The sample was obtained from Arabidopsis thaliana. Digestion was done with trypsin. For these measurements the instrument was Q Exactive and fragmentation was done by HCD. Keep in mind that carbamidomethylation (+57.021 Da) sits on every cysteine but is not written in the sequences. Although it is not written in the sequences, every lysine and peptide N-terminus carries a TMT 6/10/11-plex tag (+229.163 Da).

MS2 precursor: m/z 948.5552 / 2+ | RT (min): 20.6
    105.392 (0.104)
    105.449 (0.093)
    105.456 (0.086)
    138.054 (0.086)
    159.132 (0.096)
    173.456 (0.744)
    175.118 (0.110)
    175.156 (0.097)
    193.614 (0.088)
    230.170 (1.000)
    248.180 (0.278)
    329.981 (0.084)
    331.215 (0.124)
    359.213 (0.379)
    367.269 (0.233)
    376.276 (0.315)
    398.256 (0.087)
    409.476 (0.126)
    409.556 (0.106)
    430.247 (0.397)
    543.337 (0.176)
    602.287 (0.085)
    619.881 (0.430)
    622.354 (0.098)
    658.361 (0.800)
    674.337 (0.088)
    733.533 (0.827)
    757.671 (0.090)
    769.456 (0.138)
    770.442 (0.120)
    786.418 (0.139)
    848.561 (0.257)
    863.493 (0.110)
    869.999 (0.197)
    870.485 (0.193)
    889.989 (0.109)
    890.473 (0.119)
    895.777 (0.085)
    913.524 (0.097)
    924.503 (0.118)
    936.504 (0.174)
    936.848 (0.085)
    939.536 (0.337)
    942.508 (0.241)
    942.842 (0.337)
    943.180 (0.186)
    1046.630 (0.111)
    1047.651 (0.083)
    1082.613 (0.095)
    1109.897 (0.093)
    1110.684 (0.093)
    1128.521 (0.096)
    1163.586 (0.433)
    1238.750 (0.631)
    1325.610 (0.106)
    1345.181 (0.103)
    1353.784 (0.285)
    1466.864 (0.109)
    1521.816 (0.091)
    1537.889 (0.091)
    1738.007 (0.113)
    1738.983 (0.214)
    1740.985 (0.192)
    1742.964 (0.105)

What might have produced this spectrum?
  EAIDGAYVDKK - very strong, 99%

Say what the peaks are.
376.276: y1+, 733.533: y2+, 848.561: y3+, 1110.684: y5+, 1238.750: y7+, 619.881: y7++, 1353.784: y8+, 1466.864: y9+, 1537.889: y10+, 769.456: y10++, 359.213: b1+, 430.247: b2+, 543.337: b3+, 658.361: b4+, 786.418: b6+, 1163.586: b9+, 331.215: a1+, 939.536: precursor-H2O++, 230.170: cleaved tag

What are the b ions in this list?
b1, b2, b3, b4, b6 and b9.

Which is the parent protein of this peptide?
Small ribosomal subunit protein uS17z (RPS11A, P16181), residues 48 to 58.

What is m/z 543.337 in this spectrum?
The ion at m/z 543.337 is b3+, corresponding to the first 3 residues (EAI), charge 1+.

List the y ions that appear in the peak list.
y1, y2, y3, y5, y7, y8, y9 and y10.